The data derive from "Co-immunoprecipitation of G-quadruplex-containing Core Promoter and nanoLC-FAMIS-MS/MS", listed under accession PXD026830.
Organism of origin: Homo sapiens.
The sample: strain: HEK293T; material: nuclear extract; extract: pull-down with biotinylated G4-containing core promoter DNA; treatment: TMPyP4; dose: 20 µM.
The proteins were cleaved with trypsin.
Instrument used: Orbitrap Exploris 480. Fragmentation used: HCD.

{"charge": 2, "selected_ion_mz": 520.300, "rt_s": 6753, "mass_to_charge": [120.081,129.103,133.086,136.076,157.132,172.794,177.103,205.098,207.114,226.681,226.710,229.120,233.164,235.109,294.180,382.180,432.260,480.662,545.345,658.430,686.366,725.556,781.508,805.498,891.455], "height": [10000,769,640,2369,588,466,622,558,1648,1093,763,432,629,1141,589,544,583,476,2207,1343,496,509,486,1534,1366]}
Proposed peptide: AYFILSLGR - 99%
Mods: none; Chemical formula: C50H78N12O12; Intensity explained: 67%; Cleavages seen: 4 of 8; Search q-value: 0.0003; Protein match: CST complex subunit CTC1 (CTC1, Q2NKJ3); Location: 243-251; Species: Homo sapiens; Measured neutral mass: 1038.585 Da; Order not shown by the fragments: A1-Y2, S6-R9
Ions assigned: imm F 120.08; imm Y 136.08; a2 207.11; b2 235.11; b3 382.18; y4 432.26; y5 545.35; y6 658.43; y7 805.50